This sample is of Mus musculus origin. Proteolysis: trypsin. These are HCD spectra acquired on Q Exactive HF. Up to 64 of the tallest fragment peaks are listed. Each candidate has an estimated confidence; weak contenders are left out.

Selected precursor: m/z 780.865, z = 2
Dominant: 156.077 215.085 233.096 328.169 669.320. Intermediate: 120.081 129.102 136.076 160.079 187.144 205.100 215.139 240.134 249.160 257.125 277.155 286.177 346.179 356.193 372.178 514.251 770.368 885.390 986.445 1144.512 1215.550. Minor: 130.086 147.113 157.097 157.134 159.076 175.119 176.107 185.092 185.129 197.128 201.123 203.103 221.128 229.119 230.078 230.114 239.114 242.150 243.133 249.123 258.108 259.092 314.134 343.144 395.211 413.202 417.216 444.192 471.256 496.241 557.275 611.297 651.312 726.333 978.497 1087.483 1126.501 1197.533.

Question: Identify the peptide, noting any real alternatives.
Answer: MTIAGTTDTPTDVTH (near certain)

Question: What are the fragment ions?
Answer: [(156.08, "y1"), (157.13, "internal IA-28"), (159.08, "internal GT"), (185.09, "internal TT-18"), (185.13, "internal IA"), (187.14, "internal TI-28"), (197.13, "internal TI-18"), (201.12, "internal VT"), (203.10, "internal TT"), (205.10, "a2"), (215.09, "b2-18"), (215.14, "internal TI"), (230.11, "internal AGT"), (233.10, "b2"), (239.11, "y2-18"), (242.15, "internal IAG"), (257.13, "y2"), (286.18, "internal TIA"), (314.13, "internal DTP"), (328.17, "b3-18"), (346.18, "b3"), (356.19, "y3"), (413.20, "internal PTDV"), (417.22, "b4"), (514.25, "internal PTDVT"), (557.28, "b6-18"), (651.31, "y6-18"), (669.32, "y6"), (770.37, "y7"), (885.39, "y8"), (986.45, "y9"), (1087.48, "y10"), (1126.50, "y11-18"), (1144.51, "y11"), (1197.53, "y12-18"), (1215.55, "y12")]